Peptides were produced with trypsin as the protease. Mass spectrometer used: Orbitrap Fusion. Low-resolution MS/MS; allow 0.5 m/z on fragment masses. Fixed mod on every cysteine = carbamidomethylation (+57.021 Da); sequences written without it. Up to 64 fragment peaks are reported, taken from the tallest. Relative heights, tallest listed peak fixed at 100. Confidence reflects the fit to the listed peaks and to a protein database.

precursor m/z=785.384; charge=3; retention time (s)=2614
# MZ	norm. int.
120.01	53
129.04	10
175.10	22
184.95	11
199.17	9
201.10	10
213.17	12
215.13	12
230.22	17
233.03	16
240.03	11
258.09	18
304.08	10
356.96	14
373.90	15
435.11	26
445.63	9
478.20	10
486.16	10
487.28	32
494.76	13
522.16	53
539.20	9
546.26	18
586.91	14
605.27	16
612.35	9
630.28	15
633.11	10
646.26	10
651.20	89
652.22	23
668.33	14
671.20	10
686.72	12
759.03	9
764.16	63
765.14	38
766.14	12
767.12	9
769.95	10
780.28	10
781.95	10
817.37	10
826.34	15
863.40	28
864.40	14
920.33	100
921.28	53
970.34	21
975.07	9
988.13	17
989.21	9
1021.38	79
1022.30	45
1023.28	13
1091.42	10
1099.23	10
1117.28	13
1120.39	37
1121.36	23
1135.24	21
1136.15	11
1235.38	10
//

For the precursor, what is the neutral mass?
M = (m/z − 1.00728) × 3 = 2353.130 Da.

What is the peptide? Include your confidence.
  GSPDCLSGLTFVVTGVLESMER (secure)

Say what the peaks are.
120.01 (Imm-F); 175.10 (y1); 304.08 (y2); 356.96 (b4); 435.11 (y3); 522.16 (y4); 630.28 (b6); 633.11 (y5-H2O); 651.20 (y5); 652.22 (y5 iso1); 764.16 (y6); 765.14 (y6 iso1); 863.40 (y7); 864.40 (y7 iso1); 920.33 (y8); 921.28 (y8 iso1); 970.34 (b10-H2O); 1021.38 (y9); 1022.30 (y9 iso1); 1120.39 (y10); 1121.36 (y10 iso1); 1135.24 (b11); 1136.15 (b11 iso1)

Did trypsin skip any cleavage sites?
None present.

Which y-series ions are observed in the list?
y1, y2, y3, y4, y5, y6, y7, y8, y9 and y10.